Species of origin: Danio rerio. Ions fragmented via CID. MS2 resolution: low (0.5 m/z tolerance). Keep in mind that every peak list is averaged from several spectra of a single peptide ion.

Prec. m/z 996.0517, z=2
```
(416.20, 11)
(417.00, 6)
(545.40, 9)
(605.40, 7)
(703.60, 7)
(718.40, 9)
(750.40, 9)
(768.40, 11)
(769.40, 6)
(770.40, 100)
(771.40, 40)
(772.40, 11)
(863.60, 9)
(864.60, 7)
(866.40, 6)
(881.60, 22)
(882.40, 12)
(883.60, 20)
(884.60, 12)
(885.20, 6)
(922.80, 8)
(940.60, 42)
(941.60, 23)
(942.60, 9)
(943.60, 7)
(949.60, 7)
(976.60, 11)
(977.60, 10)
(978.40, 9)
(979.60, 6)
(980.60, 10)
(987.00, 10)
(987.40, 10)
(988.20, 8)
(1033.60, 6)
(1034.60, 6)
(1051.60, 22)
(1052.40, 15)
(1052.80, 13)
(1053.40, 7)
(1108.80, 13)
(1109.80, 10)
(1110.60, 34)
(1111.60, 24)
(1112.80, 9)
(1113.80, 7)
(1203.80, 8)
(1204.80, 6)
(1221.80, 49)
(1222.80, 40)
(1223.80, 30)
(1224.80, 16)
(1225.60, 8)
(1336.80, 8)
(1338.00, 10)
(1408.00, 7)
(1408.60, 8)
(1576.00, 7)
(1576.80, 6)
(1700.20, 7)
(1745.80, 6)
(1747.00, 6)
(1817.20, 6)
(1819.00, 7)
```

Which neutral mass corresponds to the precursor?
Result 1990.089 Da; calc: (m/z − 1.00728) × 2.

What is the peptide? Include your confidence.
YKYEALLLGGLPQEGLAR 99%

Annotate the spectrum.
416.20: y4, 545.40: y5 +E, 770.40: y7 +PQ, 883.60: y8 +L, 940.60: y9 +G, 1110.60: y11 +LG, 1223.80: y12 +L, 1336.80: y13 +L, 1408.00: y14 +A, 1700.20: y16 +YE, 768.40: b6, 881.60: b7 +L, 1051.60: b9 +LG, 1108.80: b10 +G, 1221.80: b11 +L, 1576.00: b14 +PQE, 1745.80: b16 +GL, 1817.20: b17 +A, 866.40: y8-NH3, 980.60: y10-NH3, 750.40: b6-H2O, 863.60: b7-H2O, 976.60: b8-H2O, 1033.60: b9-H2O, 1034.60: b9-NH3, 1203.80: b11-H2O, 987.00: precursor-H2O(2+), 769.40: b6 13C, 771.40: y7 13C, 882.40: b7 13C, 884.60: y8 13C, 941.60: y9 13C, 1052.40: b9 13C, 1109.80: b10 13C, 1111.60: y11 13C, 1222.80: b11 13C, 1224.80: y12 13C, 1576.80: b14 13C, 1747.00: b16 13C

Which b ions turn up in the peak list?
b6, b7, b9, b10, b11, b14, b16 and b17.

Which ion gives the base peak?
The peak at m/z 770.40 comes from y7, that is, the last 7 residues (PQEGLAR), charge 1+.

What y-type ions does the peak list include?
y4, y5, y7, y8, y9, y11, y12, y13, y14 and y16.

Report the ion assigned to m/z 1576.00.
m/z 1576.00 is identified as b14, representing the first 14 residues (YKYEALLLGGLPQE), charge 1+.